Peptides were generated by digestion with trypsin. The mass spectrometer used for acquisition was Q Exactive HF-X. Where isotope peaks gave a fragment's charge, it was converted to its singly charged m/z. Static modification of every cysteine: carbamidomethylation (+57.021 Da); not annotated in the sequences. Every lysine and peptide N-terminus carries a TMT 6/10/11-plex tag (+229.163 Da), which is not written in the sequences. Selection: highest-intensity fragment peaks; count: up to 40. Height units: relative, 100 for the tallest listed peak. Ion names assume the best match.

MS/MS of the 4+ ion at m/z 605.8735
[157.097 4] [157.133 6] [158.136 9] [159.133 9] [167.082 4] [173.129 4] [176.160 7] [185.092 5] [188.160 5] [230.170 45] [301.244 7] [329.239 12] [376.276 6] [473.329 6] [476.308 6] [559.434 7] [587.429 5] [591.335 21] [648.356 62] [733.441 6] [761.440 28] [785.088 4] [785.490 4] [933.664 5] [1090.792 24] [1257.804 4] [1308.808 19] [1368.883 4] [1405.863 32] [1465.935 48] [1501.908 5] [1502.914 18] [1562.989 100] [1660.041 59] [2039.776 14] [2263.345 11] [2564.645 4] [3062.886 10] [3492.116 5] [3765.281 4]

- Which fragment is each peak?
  [(376.276, "y1 +K"), (1090.792, "y3 +KK"), (1368.883, "y5 +YD"), (1465.935, "y6 +P"), (1562.989, "y7 +P"), (1660.041, "y8 +P"), (329.239, "b1 +V"), (476.308, "b2 +F"), (591.335, "b3 +D"), (648.356, "b4 +G"), (761.440, "b5 +I"), (301.244, "a1"), (733.441, "a5"), (230.170, "intact tag")]

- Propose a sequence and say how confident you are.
  1. VFDGIPPPYDKKK, probability 0.99

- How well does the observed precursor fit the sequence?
  Error in ppm: -0.1 (calculated m/z 605.8735).

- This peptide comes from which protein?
  Large ribosomal subunit protein uL13 (RPL13A, P40429), residues 104 to 116; the same sequence is also encoded elsewhere (other genes: 1).